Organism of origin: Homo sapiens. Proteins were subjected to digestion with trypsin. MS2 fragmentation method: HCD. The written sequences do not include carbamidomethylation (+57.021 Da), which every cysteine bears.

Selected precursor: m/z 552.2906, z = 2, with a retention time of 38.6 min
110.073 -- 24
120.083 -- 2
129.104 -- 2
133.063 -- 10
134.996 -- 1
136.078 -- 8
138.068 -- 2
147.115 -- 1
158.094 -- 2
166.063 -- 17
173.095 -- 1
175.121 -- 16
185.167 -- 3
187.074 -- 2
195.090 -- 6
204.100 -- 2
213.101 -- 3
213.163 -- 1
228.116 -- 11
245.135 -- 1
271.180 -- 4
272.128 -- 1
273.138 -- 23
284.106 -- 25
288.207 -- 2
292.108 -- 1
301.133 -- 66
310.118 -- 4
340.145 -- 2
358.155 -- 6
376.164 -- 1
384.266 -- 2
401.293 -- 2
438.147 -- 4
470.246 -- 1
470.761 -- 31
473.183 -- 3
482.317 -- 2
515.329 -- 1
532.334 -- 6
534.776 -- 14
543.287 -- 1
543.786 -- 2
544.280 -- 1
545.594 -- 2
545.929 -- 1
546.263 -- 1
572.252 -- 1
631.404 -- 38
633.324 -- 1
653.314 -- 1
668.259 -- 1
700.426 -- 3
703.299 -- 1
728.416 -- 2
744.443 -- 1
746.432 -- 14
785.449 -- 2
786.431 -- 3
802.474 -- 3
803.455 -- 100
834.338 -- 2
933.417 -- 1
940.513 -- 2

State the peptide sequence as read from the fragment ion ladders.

The precursor at m/z 552.2906 with charge 2+ has a neutral mass of 1102.567 Da.

y series, read from the C-terminus, beginning at water plus a proton (19.018):
y1 175.121: +156.103 = R
y2 288.207: +113.086 = L/I
y3 401.293: +113.086 = L/I
y4 532.334: +131.041 = M
y5 631.404: +99.070 = V
y6 746.432: +115.028 = maybe D
y7 803.455: +57.023 = G
y8 940.513: +137.058 = H
From the final y ion to the full peptide (MH+): 163.06 = Y

b ions: N-terminus first, starting mass one proton (1.007):
b2 301.133: +300.126 = a gap that fits H + Y, or N + W (order open)
b3 358.155: +57.022 = G
b4 473.183: +115.028 = maybe D
b5 572.252: +99.069 = V
b6 703.299: +131.047 = M
Last b -> MH+ - H2O (whole peptide): 382.26 = unidentified residues

What the steps support is YHG(115.028 Da)VMLLR; they leave the rest open. Each L may be isoleucine.

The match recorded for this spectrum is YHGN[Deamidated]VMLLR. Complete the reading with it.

115.028 = N[Deamidated] (calculated 115.027)
The peptide's calculated mass is 1102.559 Da.

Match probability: 0.99
Assignments: 803.455: y7, 301.133: b2, 631.404: y5, 470.761: y8^2, 110.073: H immonium, 273.138: a2, 175.121: y1, 746.432: y6, 136.078: Y immonium, 358.155: b3, 195.090: int HG, 532.334: y4, 310.118: int HGN[Deamidated], 271.180: y2-NH3, 473.183: b4, 786.431: y7-NH3, 940.513: y8, 401.293: y3, 158.094: y1-NH3, 384.266: y3-NH3, 288.207: y2, 543.786: precursor-NH3^2, 340.145: b3-H2O, 572.252: b5, 245.135: int ML, 272.128: int GN[Deamidated]V, 543.287: precursor-H2O^2, 703.299: b6